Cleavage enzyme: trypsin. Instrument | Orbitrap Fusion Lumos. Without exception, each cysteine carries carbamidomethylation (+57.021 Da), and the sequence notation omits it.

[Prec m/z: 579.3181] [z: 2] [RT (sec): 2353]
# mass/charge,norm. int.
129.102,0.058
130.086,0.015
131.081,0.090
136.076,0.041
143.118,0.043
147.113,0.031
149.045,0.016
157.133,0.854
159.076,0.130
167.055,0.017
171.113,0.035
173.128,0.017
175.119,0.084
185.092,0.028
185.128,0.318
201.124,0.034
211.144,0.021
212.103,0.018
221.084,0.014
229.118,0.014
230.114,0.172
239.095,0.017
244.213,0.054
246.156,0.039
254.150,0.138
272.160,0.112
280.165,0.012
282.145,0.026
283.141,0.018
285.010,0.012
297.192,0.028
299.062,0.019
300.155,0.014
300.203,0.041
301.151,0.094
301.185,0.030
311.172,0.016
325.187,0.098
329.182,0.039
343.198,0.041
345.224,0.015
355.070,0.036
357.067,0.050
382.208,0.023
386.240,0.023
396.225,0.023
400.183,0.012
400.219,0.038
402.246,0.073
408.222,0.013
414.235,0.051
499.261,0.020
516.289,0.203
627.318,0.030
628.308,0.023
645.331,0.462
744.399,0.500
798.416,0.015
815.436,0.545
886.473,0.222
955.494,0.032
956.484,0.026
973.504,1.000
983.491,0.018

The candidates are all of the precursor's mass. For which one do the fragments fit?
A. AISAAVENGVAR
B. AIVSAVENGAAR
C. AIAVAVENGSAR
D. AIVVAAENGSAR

AISAAVENGVAR, option A. b and y ions matched: 15 for A, 4 for B, 4 for C and 4 for D.

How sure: 0.99
Interpreted peaks:
175.119 → y1 +R
246.156 → y2 +A
345.224 → y3 +V
402.246 → y4 +G
516.289 → y5 +N
645.331 → y6 +E
744.399 → y7 +V
815.436 → y8 +A
408.222 → y8^2
886.473 → y9 +A
973.504 → y10 +S
185.128 → b2 +AI
272.160 → b3 +S
343.198 → b4 +A
414.235 → b5 +A
499.261 → y5-NH3
627.318 → y6-H2O
628.308 → y6-NH3
798.416 → y8-NH3
955.494 → y10-H2O
956.484 → y10-NH3
254.150 → b3-H2O
325.187 → b4-H2O
396.225 → b5-H2O
157.133 → a2
386.240 → a5
131.081 → int SA-CO
143.118 → int AV-CO
159.076 → int SA
171.113 → int AV
173.128 → int IS-CO
201.124 → int IS
212.103 → int SAA-H2O
229.118 → int VE
230.114 → int SAA
282.145 → int AVE-H2O
300.155 → int AVE
329.182 → int SAAV
400.183 → int VENG